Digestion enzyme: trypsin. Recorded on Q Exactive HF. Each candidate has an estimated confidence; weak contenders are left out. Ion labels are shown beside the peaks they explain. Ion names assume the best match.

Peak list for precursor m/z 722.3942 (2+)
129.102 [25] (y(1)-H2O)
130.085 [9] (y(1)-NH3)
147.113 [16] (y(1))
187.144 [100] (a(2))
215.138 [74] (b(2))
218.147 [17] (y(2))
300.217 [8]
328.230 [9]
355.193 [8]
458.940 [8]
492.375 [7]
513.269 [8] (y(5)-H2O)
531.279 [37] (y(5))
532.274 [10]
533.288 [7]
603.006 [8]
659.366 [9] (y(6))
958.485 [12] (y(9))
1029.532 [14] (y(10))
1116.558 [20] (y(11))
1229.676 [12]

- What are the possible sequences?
  TLLSANGQKPSEAK
Match confidence: 0.99

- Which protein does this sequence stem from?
  UPF0154 protein SPD_1662 (SPD_1662, Q04IS6, Streptococcus pneumoniae), residues 46 to 59.